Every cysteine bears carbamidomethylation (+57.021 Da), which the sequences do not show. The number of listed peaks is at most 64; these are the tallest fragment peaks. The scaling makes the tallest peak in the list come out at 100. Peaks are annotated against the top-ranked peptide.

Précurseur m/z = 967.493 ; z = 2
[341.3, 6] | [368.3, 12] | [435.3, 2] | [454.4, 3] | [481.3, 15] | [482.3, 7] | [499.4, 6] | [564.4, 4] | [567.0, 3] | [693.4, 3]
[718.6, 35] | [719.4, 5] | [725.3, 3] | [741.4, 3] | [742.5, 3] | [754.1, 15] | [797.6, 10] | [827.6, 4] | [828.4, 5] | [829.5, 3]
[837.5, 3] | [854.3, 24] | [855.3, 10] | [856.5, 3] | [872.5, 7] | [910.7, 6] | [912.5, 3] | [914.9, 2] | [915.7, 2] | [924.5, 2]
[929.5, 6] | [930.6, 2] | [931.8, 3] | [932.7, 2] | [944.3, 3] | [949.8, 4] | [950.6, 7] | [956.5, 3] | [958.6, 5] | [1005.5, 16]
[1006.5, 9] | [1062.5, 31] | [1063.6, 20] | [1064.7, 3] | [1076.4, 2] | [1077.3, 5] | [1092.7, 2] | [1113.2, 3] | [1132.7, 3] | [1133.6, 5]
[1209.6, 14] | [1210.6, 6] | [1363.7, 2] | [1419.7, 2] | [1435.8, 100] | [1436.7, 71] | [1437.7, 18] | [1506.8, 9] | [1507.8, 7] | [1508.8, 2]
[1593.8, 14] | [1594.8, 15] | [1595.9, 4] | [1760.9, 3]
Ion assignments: 435.3 = y3 +FIR, 564.4 = y4 +E, 693.4 = y5 +E, 1005.5 = y8 +PNT, 1062.5 = y9 +G, 1209.6 = y10 +F, 1435.8 = y12 +PE, 718.6 = y12²⁺, 1506.8 = y13 +A, 754.1 = y13²⁺, 1593.8 = y14 +S, 797.6 = y14²⁺, 854.3 = y15²⁺ +L, 910.7 = y16²⁺ +L, 341.3 = b3 +NLL, 499.4 = b5 +SA, 872.5 = b8 +PEF, 929.5 = b9 +G, 481.3 = b5-H2O, 912.5 = b9-NH3, 958.6 = p-H2O²⁺, 930.6 = b9 iso1, 1006.5 = y8 iso1, 1063.6 = y9 iso1, 1210.6 = y10 iso1, 1436.7 = y12 iso1, 1507.8 = y13 iso1, 1594.8 = y14 iso1
Leading candidate: NLLSAPEFGPNTEEFIR
Estimated probability: 90%
Not ruled out: none
Elemental formula: C87H132N22O28 | Calculated monoisotopic mass: 1932.9581 Da | Explained intensity: 75% | Bond coverage: 11 of 16 | Taxon: Magallana gigas | Precursor neutral mass: 1932.971 Da | Residues the ladder does not order: P6-E7, P10-T12, F15-R17

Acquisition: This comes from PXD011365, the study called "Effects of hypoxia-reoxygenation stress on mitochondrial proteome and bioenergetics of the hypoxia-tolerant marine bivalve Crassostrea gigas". The sample was prepared from Magallana gigas. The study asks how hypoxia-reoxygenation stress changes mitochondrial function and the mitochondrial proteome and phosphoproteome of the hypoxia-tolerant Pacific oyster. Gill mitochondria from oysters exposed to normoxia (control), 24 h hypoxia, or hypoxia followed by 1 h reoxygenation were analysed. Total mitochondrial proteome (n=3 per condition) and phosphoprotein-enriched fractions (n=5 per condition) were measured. Recorded for this sample: material: gill mitochondria; extract: phosphoprotein-enriched mitochondrial proteins. Proteolytic enzyme: trypsin. The fragment scans are low resolution (about ±0.5 m/z).